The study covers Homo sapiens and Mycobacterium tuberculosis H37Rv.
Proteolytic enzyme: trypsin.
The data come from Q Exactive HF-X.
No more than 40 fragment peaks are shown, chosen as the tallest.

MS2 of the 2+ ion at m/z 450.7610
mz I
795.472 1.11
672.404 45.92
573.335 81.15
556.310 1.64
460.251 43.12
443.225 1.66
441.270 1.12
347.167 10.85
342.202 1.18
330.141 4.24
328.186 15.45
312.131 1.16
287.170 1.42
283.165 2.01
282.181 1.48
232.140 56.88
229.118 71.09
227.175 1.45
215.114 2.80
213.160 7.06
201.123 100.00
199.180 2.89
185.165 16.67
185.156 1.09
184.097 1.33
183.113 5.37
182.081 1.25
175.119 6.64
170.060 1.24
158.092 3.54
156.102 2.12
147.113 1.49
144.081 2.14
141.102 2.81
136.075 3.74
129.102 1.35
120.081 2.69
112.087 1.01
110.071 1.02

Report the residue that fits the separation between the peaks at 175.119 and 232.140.
Gap of 57.021 observed, consistent with residue mass 57.021 for glycine (G).

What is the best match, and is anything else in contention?
DLVIIDGR
Posterior probability: 0.99

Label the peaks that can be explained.
201.123	a2
573.335	y5
229.118	b2
232.140	y2
672.404	y6
460.251	y4
185.165	int LV-CO
328.186	b3
347.167	y3
213.160	int LV
175.119	y1
330.141	y3-NH3
158.092	y1-NH3
199.180	int II-CO
215.114	y2-NH3
443.225	y4-NH3
556.310	y5-NH3
227.175	int II
287.170	y5++
342.202	int IID
441.270	b4
112.087	immonium R-NH3

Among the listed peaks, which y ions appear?
y1, y2, y3, y4, y5 and y6.

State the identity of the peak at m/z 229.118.
m/z 229.118: b2, the first 2 residues (DL), charge 1+.

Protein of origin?
Long-chain-fatty-acid--AMP ligase FadD32 (fadD32, O53580, Mycobacterium tuberculosis), residues 493 to 500.